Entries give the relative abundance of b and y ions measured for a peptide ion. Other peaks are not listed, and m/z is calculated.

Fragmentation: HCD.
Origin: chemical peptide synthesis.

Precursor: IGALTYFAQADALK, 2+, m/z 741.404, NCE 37
147.113	14	y1
171.113	92	b2
242.150	100	b3
260.197	9	y2
331.234	22	y3
355.234	3	b4
446.261	22	y4
456.282	2	b5
517.298	25	y5
645.357	14	y6
716.394	37	y7
863.462	36	y8
1026.526	25	y9
1127.573	22	y10
1240.657	3	y11
1368.716	3	y13

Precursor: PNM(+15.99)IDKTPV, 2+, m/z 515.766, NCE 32
212.103	14	b2
215.139	100	y2
316.187	7	y3
359.138	16	b3
408.700	2	b7(2+)
457.226	4	b8(2+)
467.239	1	y8(2+)
472.222	7	b4
559.309	3	y5
587.249	8	b5
672.393	3	y6
715.344	8	b6
816.392	13	b7
819.428	3	y7
933.471	4	y8

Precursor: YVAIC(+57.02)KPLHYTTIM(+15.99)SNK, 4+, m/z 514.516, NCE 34
147.113	53	y1
261.156	27	y2
263.139	100	b2
334.176	47	b3
348.188	60	y3
495.223	93	y4
536.934	20	y13(3+)
541.794	7	b9(2+)
555.766	47	y9(2+)
574.629	20	y14(3+)
598.308	47	y15(3+)
598.969	27	b15(3+)
612.308	20	y10(2+)
631.330	13	y16(3+)
660.834	67	y11(2+)
709.355	53	y6
724.374	7	b12(2+)
724.882	33	y12(2+)
804.897	80	y13(2+)
810.403	67	y7
861.439	20	y14(2+)
896.958	7	y15(2+)
897.950	7	b15(2+)
973.466	47	y8
1110.525	7	y9
1320.662	20	y11

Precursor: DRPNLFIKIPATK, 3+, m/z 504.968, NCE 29
147.113	36	y1
248.160	18	y2
329.218	18	y6(2+)
372.195	18	b6(2+)
385.760	18	y7(2+)
416.250	100	y4
459.295	9	y8(2+)
483.231	36	b4
529.334	55	y5
549.327	36	b9(2+)
596.315	91	b5
621.384	9	y11(2+)
633.372	18	b11(2+)
657.429	64	y6
683.896	18	b12(2+)
743.383	64	b6
770.513	36	y7
856.468	45	b7

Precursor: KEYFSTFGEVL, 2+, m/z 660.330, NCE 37
132.102	88	y1
231.170	77	y2
258.145	28	b2
417.234	4	y4
421.208	24	b3
568.277	35	b4
655.309	16	b5
756.356	58	b6
903.425	30	b7
960.446	47	b8
1062.514	8	y9
1089.489	100	b9

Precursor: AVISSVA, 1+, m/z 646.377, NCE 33
171.113	100	b2
189.123	29	y2
276.155	9	y3
284.197	95	b3
363.187	13	y4
371.229	40	b4
458.261	14	b5
476.271	10	y5

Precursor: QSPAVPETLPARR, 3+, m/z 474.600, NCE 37
175.119	29	y1
216.098	7	b2
250.159	8	y4(2+)
306.701	2	y5(2+)
357.224	17	y6(2+)
421.746	6	y7(2+)
470.272	100	y8(2+)
499.310	22	y4
519.806	17	y9(2+)
555.325	18	y10(2+)
603.851	35	y11(2+)
612.394	4	y5
647.367	1	y12(2+)
713.442	7	y6
842.484	4	y7
939.537	18	y8

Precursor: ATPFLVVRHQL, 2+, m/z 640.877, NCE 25
173.092	3	b2
260.160	2	y2
397.219	3	y3
417.213	2	b4
432.774	2	y7(2+)
530.297	2	b5
553.320	4	y4
554.835	100	y9(2+)
575.330	7	b10(2+)
605.359	4	y10(2+)
629.366	2	b6
652.389	9	y5
751.457	8	y6
864.541	7	y7
884.535	2	b8
1011.610	2	y8
1021.594	3	b9
1108.663	5	y9

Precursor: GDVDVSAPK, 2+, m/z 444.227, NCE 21
147.113	2	y1
173.056	18	b2
244.166	18	y2
272.124	14	b3
315.203	7	y3
358.203	39	y7(2+)
387.151	11	b4
402.235	28	y4
415.716	3	y8(2+)
486.219	7	b5
501.303	32	y5
573.251	2	b6
616.330	100	y6
644.289	2	b7
715.398	39	y7